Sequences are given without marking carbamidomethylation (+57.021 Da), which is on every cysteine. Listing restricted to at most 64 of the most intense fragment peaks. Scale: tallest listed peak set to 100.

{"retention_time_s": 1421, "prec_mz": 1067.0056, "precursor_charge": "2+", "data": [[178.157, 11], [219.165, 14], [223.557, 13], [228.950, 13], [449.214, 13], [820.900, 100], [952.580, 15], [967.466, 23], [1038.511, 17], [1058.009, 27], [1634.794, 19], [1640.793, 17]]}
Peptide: QPDGTPGGSGAAVAPAAGQGSHSR
ID confidence: 60%
Precursor neutral mass: 2131.997 Da
Matched peaks: 967.47 y(10), 1038.51 y(11), 1058.01 p-18^2+, 1634.79 y(19)

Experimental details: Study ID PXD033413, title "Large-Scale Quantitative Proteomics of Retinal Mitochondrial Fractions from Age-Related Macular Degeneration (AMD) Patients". The specimen is from Homo sapiens. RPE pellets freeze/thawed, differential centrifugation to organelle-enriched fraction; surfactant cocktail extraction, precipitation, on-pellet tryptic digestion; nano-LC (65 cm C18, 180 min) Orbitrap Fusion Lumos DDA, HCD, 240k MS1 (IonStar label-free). Experimental condition: material: retinal pigment epithelium, organelle-enriched fraction; clinical group: early AMD (Minnesota Grading System stage 2). The peptides come from proteins digested with trypsin. Measured on Orbitrap Fusion Lumos.